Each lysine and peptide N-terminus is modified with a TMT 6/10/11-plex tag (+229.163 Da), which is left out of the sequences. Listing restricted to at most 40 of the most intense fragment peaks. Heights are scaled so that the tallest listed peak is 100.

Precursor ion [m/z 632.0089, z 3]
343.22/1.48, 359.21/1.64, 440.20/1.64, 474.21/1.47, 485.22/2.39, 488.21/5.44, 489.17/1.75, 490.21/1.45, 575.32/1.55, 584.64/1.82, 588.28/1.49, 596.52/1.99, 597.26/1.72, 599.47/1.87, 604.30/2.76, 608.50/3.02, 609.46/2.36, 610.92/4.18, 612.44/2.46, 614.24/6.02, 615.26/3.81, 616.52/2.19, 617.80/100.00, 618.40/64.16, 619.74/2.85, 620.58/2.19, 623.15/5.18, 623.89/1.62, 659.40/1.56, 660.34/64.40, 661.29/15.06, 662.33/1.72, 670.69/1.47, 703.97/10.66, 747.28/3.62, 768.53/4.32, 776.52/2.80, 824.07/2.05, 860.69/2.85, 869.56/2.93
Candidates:
* IMADIRAQYDELAR (prob. 90%)
Modifications: only the fixed ones; Chemical formula: C79[13C]4H137N22[15N]O25S; Mass error: +3.6 ppm; Intensity explained: 60%; Source protein: Keratin, type I cytoskeletal 18 (KRT18, P05783); Organism: Homo sapiens; Precursor neutral mass: 1893.005 Da; Residues the ladder does not order: M2-D4, I5-D10, L12-A13
Annotation:
  488.21 y4
  617.80 y10^2
  776.52 y13^2
  660.34 b4
  703.97 b10^2
  768.53 b11^2
  860.69 b13^2
  489.17 y4 isotope
  661.29 b4 isotope

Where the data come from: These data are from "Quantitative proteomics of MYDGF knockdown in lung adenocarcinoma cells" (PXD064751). Organism: Homo sapiens. The study examines which biological processes MYDGF regulates in lung cells, following its identification as a candidate regulator in EGFR wild-type lung adenocarcinoma. Cells from a normal lung fibroblast line, an EGFR wild-type and an EGFR-mutant adenocarcinoma line were treated with control or MYDGF siRNA and compared by TMT 6-plex proteomics. All six runs are strong cation exchange fractions of one pooled TMT mix. Enzymatic digestion was performed using trypsin. The spectra come from Orbitrap Fusion Lumos, and fragmentation was by CID. MS2 resolution: low (0.5 m/z tolerance).